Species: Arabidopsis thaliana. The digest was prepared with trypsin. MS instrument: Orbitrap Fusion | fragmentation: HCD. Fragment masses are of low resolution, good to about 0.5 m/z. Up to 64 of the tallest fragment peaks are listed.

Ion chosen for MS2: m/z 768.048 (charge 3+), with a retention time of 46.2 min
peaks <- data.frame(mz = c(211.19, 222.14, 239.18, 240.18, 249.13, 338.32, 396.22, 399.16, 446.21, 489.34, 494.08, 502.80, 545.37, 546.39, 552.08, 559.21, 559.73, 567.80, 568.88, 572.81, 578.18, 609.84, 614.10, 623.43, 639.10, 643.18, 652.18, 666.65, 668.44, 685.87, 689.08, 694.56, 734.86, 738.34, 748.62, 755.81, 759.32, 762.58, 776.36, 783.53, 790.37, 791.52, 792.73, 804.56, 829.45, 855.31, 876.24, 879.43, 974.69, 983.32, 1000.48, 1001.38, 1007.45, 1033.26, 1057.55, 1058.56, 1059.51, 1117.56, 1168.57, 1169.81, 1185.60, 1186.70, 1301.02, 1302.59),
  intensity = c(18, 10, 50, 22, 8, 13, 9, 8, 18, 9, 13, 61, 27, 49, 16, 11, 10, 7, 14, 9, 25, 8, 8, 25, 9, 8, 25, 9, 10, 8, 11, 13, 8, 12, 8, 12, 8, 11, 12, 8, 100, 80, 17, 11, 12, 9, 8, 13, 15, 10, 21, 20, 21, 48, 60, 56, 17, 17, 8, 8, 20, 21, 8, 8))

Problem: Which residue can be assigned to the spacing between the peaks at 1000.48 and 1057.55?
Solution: The spacing of 57.07 matches glycine (G), whose residue mass is 57.02.

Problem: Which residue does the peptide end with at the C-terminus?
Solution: R (arginine).

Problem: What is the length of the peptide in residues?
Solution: It contains 21 residues.

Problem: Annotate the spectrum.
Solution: {"y5": 578.18, "y7 +PD": 790.37, "y9 +PI": 1000.48, "y10 +G": 1057.55, "y11 +Q": 1185.60, "y16^2": 876.24, "y18^2 +DV": 983.32, "b2 +TH": 239.18, "b7": 776.36, "b9^2 +NN": 502.80, "b10 +L": 1117.56, "b10^2": 559.21, "b11^2 +Q": 623.43, "b12 +G": 1302.59, "y11-NH3": 1168.57, "a2": 211.19, "y4-H2O or b8^2": 446.21}

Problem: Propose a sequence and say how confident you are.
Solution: THVDVSHNNLQGPIPDNAAFR - 99%

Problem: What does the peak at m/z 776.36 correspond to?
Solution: m/z 776.36 represents b7, namely the first 7 residues (THVDVSH), charge 1+.

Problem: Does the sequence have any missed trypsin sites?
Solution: No site was missed.